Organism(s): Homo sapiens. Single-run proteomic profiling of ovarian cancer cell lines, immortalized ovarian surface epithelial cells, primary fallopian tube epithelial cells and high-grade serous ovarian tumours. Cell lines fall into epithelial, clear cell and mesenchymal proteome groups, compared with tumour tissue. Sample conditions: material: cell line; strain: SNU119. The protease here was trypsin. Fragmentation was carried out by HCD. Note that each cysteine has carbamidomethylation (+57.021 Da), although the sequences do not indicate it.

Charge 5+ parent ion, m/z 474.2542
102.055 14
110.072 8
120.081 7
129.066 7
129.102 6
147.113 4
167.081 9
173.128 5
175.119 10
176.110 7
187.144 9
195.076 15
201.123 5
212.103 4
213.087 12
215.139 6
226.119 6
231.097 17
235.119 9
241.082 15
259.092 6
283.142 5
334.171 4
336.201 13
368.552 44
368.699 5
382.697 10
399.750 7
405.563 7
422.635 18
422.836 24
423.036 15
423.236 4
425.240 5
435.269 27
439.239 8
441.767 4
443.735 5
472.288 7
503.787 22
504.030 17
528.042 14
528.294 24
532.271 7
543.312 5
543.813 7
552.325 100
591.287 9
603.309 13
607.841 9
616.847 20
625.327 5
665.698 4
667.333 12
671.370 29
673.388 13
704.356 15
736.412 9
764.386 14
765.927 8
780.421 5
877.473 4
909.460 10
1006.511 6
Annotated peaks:
| m/z | ion |
|---|---|
| 175.119 | y1 +R |
| 472.288 | y4 +PLS |
| 399.750 | y7^2+ +GLR |
| 435.269 | y8^2+ +A |
| 336.201 | y9^3+ +H |
| 552.325 | y10^2+ +P |
| 368.552 | y10^3+ |
| 616.847 | y11^2+ +E |
| 673.388 | y12^2+ +L |
| 765.927 | y15^2+ +GGA |
| 671.370 | y19^3+ |
| 422.635 | y20^5+ +P |
| 259.092 | b2 +EE |
| 543.813 | y10-NH3^2+ |
| 607.841 | y11-H2O^2+ |
| 241.082 | b2-H2O |
| 591.287 | b5-H2O |
| 102.055 | a1 |
| 231.097 | a2 |
| 129.066 | internal GA |
| 173.128 | internal LS-CO |
| 201.123 | internal LS |
| 212.103 | internal PGG |
| 235.119 | internal PH |
| 283.142 | internal PGGA |
| 110.072 | imm(H) |
| 422.836 | y20^5+ iso1 |
| 423.036 | y20^5+ iso2 |
| 423.236 | y20^5+ iso3 |
Assignment: EEPPRMPGGALEPHAGLRPLSR
Assignment confidence: confident
Other possibilities: n/a
Molecular formula: C102H167N33O30S; Mass error: +2.9 ppm; Backbone bonds with an ion: 11 of 21; Neutral mass: 2366.235 Da